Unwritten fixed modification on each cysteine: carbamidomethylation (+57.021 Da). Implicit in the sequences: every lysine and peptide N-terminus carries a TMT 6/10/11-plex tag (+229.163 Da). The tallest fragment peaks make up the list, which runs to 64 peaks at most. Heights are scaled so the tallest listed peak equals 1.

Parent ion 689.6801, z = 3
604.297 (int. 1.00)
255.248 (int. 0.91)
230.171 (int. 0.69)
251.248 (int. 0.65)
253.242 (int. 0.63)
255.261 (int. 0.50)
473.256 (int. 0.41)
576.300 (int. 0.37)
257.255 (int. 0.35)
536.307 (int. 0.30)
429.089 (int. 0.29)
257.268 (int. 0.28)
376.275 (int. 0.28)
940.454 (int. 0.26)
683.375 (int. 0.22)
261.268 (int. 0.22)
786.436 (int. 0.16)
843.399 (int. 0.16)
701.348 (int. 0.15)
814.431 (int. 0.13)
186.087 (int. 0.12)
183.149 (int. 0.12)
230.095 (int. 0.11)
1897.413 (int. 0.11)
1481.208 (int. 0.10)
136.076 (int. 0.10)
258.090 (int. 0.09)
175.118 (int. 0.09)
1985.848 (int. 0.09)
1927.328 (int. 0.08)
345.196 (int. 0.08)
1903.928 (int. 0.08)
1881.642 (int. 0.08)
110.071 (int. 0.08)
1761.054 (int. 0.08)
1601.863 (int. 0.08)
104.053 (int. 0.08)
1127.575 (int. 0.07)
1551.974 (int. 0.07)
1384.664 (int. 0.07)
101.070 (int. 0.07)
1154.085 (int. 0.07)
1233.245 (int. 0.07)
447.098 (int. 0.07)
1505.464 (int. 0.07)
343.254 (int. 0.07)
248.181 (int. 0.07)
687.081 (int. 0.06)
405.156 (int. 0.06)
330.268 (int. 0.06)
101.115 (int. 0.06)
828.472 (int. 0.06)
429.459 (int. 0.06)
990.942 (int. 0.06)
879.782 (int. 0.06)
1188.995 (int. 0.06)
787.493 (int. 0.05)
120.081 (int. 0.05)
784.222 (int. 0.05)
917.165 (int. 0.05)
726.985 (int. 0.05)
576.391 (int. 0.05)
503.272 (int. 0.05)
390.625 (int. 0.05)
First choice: DAGMPIQGQPCFCK
Posterior probability: 99%
Could also be: n/a
Modified residues: only the fixed ones; Theoretical neutral mass: 2066.0153 Da; Precursor mass error: +1.5 ppm; Matched intensity: 41%; Neutral mass: 2066.018 Da; Stretches of unproven order: A2-G3, Q7-Q9
Ions assigned:
- 376.275: y(1)
- 536.307: y(2)
- 683.375: y(3)
- 843.399: y(4)
- 940.454: y(5)
- 345.196: b(1)
- 473.256: b(3)
- 604.297: b(4)
- 701.348: b(5)
- 814.431: b(6)
- 1127.575: b(9)
- 1384.664: b(11)
- 576.300: a(4)
- 786.436: a(6)
- 405.156: internal PCF
- 101.070: imm. Q
- 104.053: imm. M
- 120.081: imm. F
- 230.171: whole tag

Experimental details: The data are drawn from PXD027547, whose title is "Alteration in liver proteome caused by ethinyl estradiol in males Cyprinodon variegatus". Organism(s): Cyprinodon variegatus. Conditions of this sample: run type: fraction series; material: liver; sex: male; TMT mix: 5 ethinyl estradiol 100 ng/L pools and 5 solvent control (DMSO) pools; time: 7 days exposure. Digested with trypsin. Analysis was carried out on LTQ Orbitrap Elite.